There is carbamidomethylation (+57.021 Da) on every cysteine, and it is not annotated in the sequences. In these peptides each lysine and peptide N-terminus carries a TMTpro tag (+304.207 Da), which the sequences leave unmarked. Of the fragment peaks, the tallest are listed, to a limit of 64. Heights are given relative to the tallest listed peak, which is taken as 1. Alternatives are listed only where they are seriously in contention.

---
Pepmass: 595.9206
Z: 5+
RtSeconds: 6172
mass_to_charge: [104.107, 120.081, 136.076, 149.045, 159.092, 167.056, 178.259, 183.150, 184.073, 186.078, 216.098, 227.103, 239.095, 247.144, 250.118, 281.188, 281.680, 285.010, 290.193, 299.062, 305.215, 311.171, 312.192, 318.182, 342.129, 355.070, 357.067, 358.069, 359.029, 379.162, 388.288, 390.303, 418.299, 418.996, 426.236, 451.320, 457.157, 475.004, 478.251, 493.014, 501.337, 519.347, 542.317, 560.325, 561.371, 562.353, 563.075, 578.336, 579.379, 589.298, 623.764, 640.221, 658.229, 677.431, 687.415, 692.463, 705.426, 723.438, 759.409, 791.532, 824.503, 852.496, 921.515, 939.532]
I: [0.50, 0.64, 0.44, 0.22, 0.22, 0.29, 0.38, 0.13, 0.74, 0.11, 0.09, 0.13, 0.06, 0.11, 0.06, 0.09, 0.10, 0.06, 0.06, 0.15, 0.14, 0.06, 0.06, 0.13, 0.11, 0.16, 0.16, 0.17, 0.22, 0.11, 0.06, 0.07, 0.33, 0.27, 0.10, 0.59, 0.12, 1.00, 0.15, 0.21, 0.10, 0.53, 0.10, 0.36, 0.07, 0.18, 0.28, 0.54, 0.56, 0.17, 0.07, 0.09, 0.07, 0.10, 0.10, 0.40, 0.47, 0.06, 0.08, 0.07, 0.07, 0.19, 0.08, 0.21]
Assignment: LTWFSPEDDGGSPITNYVIQK (good)
Calculated monoisotopic mass: 2974.5573 Da
Precursor mass error: +3.1 ppm
Cleavages seen: 9 of 20
Measured neutral mass: 2974.567 Da
Residues whose order the peaks leave open: P6-Y17
Ions assigned:
- 451.320: y1+
- 579.379: y2+
- 290.193: y2++
- 692.463: y3+
- 791.532: y4+
- 418.299: b1+
- 519.347: b2+
- 705.426: b3+
- 852.496: b4+
- 939.532: b5+
- 561.371: y2-H2O+
- 562.353: y2-NH3+
- 281.680: y2-NH3++
- 501.337: b2-H2O+
- 687.415: b3-H2O+
- 921.515: b5-H2O+
- 390.303: a1+
- 677.431: a3+
- 824.503: a4+
- 312.192: PIT internal
- 342.129: PED internal
- 379.162: TNY internal
- 426.236: PITN internal
- 457.157: PEDD internal
- 589.298: PITNY internal
- 120.081: imm. F
- 136.076: imm. Y
- 159.092: imm. W
- 305.215: cleaved tag

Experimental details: The sample derives from Mus musculus. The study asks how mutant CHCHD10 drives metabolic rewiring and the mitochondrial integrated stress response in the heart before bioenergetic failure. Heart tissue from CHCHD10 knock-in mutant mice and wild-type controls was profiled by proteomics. Experimental condition: material: heart. Protease for the digest: trypsin. MS2 spectra: HCD, acquired on Orbitrap Fusion Lumos.